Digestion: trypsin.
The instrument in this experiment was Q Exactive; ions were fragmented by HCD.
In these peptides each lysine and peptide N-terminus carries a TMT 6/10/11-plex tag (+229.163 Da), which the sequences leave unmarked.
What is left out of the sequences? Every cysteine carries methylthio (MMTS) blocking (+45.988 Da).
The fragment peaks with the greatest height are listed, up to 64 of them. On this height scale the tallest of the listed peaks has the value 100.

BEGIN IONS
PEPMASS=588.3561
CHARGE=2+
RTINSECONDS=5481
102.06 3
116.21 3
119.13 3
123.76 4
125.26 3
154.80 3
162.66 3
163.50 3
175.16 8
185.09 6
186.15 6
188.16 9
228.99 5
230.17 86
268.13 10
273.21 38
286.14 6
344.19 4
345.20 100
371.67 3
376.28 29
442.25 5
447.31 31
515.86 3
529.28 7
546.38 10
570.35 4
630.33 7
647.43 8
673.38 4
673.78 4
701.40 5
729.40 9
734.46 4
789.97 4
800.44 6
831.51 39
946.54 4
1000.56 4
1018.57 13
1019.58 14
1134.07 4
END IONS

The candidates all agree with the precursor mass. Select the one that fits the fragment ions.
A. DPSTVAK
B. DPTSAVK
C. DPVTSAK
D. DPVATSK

Option A.

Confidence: very strong, 99%
Ions assigned: 376.28 -> y(1), 447.31 -> y(2), 546.38 -> y(3), 647.43 -> y(4), 734.46 -> y(5), 831.51 -> y(6), 345.20 -> b(1), 442.25 -> b(2), 529.28 -> b(3), 630.33 -> b(4), 729.40 -> b(5), 800.44 -> b(6), 701.40 -> a(5), 185.09 -> internal-PS, 268.13 -> internal-PST-H2O, 286.14 -> internal-PST, 230.17 -> cleaved tag